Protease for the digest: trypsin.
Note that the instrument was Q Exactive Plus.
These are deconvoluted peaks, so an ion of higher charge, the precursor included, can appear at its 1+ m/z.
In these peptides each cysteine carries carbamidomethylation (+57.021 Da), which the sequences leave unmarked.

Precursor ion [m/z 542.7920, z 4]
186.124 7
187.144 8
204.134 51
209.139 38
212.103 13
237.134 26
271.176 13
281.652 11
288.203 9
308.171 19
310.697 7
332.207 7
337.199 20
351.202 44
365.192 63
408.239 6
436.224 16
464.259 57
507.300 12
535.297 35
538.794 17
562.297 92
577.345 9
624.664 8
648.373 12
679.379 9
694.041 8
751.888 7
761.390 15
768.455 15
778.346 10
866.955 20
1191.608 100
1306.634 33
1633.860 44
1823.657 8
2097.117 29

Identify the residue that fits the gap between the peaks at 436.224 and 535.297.
The gap comes to 99.073. The residue that fits is valine (V), residue mass 99.068.

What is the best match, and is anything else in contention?
1. AGGIHVLTIDDREKTPNFGK (high, 99%)

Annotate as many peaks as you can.
y2	204.13
y3	351.20
y5	562.30
y5^2	281.65
y9^2	538.79
y10	1191.61
y11	1306.63
y14	1633.86
y15^2	866.96
y19	2097.12
b5	436.22
b6	535.30
y2-H2O	186.12
y13-H2O^2	751.89
a6	507.30
int HV-CO	209.14
int PN	212.10
int HV	237.13
int GIH	308.17
int GGIH	365.19

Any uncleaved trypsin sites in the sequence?
The count is 2, after R12 and K14.

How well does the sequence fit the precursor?
The calculated m/z equals 542.7919; accordingly, the error equals +0.2 ppm.